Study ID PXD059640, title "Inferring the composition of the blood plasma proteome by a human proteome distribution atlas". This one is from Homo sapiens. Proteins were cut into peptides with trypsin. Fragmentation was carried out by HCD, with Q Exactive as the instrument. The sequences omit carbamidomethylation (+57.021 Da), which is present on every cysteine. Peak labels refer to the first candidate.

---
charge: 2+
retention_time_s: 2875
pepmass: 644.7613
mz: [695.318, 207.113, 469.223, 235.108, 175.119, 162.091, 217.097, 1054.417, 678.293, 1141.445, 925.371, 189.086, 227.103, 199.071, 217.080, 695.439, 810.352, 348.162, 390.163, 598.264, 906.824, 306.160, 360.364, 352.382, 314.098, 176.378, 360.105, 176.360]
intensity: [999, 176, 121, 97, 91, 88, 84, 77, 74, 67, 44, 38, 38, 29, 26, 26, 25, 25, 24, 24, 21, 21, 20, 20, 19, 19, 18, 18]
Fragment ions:
y5 695.318
a2 207.113
y3 469.223
b2 235.108
y1 175.119
b2-18 217.097
y8 1054.417
y5-17 678.293
y9 1141.445
y7 925.371
internal SE-28 189.086
internal PE 227.103
internal SE-18 199.071
internal SE 217.080
y6 810.352
y5^2+ 348.162
internal PEY 390.163
y4 598.264
y2 306.160
internal EDD 360.105
Shortlist:
  FSEDDPEYMR (prob. 99%)
PTMs: none
Elemental formula: C55H77N13O21S
Bonds covered: 9 of 9
Source protein: Beta-adducin (ADD2, P35612)
Measured neutral mass: 1287.508 Da
Order taken from the database: none